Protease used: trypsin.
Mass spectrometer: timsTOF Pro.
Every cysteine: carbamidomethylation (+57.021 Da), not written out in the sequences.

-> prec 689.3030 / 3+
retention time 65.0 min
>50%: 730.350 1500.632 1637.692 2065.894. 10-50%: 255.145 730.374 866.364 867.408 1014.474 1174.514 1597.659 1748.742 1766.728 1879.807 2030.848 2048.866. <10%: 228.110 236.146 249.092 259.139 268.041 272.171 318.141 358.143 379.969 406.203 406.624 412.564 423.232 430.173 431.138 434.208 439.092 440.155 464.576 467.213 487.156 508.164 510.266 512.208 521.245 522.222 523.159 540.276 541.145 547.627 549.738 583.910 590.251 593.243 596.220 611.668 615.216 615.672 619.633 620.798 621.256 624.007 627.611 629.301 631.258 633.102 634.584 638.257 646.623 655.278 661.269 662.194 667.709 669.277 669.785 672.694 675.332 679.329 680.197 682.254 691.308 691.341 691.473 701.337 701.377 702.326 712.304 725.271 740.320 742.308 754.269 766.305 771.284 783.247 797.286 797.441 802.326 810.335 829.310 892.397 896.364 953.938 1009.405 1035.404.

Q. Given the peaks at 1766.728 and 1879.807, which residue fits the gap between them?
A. The match is leucine or isoleucine (L/I): gap 113.079, residue mass 113.084.

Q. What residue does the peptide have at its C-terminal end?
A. Arginine, i.e. R.

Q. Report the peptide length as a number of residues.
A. Its length is 15 residues.

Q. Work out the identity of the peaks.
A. 423.23 -> y3, 510.27 -> y4, 730.35 -> y6, 867.41 -> y7, 434.21 -> y7^2+, 1014.47 -> y8, 1174.51 -> y9, 1500.63 -> y11, 1637.69 -> y12, 1766.73 -> y13, 1879.81 -> y14, 892.40 -> b6, 259.14 -> y2-NH3, 406.20 -> y3-NH3, 742.31 -> y11-NH3^2+, 2065.89 -> precursor, 430.17 -> internal EHY

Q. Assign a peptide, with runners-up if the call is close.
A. WLEHYYCFHGYSFTR - confident

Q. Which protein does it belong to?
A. Hemopexin (hpxb, A0A9Q9VW29, Cyprinus carpio), residues 206 to 220.

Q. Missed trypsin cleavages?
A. Zero.

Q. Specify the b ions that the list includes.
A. b6.

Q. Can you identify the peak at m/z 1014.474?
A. m/z 1014.474 is identified as y8, representing the last 8 residues (FHGYSFTR), charge 1+.